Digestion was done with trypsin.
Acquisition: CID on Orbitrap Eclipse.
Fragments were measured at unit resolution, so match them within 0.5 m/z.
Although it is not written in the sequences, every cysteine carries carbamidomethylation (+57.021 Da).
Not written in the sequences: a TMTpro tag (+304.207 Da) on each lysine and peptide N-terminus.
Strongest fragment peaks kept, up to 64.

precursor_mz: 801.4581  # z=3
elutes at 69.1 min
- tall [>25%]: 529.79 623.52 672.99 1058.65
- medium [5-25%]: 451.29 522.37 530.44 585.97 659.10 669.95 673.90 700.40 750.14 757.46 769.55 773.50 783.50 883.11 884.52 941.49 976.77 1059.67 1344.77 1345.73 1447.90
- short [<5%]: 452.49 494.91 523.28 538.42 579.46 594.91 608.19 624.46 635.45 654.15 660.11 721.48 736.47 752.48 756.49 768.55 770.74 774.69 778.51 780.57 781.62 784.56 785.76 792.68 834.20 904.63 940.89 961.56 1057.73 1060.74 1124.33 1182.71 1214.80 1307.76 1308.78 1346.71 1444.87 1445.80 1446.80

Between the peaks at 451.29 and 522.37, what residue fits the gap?
A gap of 71.08 fits alanine (A), residue mass 71.04.

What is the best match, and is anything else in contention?
GVHCVMSLGVPGPATLAK (firm)

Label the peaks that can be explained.
672.99: b10++; 1058.65: y8+; 623.52: b9++; 529.79: y8++; 1059.67: y8+ isotope; 1344.77: b10+; 1345.73: b10+ isotope; 585.97: b8-H2O++; 773.50: y13++; 976.77: b17++; 451.29: y1+; 522.37: y2+; 750.14: b12++; 884.52: b15++; 904.63: y6+; 736.47: y4+; 635.45: y3+; 579.46: y9++; 721.48: b11++; 961.56: y7+; 1214.80: y10+; 452.49: y1+ isotope; 523.28: y2+ isotope

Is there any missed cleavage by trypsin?
The peptide contains none.

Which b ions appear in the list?
b9, b10, b11, b12, b15 and b17.